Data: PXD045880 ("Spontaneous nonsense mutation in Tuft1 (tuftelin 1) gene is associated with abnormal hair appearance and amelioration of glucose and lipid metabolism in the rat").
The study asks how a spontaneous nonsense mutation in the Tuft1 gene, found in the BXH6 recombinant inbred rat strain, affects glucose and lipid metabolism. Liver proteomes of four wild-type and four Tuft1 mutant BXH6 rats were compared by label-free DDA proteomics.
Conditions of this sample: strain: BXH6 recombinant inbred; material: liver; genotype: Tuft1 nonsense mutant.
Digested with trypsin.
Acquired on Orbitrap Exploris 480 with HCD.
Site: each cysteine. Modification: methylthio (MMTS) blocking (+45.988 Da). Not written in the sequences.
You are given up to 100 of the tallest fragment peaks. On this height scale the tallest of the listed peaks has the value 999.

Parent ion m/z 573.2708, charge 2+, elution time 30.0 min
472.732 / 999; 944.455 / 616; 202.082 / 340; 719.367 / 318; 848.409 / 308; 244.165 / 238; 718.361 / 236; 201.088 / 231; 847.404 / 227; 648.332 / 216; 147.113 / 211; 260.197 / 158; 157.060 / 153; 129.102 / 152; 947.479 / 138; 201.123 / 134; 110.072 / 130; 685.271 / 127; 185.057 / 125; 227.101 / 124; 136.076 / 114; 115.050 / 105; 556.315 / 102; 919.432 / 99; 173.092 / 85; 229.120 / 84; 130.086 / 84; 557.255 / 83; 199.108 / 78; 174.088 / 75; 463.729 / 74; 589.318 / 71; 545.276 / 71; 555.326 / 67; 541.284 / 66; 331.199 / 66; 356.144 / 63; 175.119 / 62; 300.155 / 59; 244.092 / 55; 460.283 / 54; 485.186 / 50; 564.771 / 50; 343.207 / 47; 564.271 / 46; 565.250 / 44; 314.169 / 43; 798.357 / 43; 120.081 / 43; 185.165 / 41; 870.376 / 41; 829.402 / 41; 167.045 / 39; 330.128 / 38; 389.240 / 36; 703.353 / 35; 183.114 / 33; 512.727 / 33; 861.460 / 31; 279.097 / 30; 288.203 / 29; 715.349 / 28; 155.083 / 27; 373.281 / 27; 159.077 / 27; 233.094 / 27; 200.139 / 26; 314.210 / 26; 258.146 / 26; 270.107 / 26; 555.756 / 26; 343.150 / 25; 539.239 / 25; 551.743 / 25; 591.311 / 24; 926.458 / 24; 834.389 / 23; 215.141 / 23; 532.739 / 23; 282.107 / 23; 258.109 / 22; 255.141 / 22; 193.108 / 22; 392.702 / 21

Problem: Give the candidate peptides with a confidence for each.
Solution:
1. SNPEEEAELK, secure, 99%

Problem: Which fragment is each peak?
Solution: [(129.102, "y1-H2O"), (130.086, "y1-NH3"), (147.113, "y1"), (173.092, "internal-EA-CO"), (174.088, "a2"), (185.057, "b2-NH3"), (199.108, "internal-PE-CO"), (201.088, "internal-EA"), (202.082, "b2"), (227.101, "internal-PE"), (260.197, "y2"), (282.107, "b3-NH3"), (314.169, "internal-AEL"), (330.128, "internal-EEA"), (356.144, "internal-PEE"), (389.240, "y3"), (463.729, "y8-H2O 2+"), (472.732, "y8 2+"), (485.186, "internal-PEEE"), (589.318, "y5"), (685.271, "internal-PEEEAE"), (718.361, "y6"), (847.404, "y7"), (944.455, "y8")]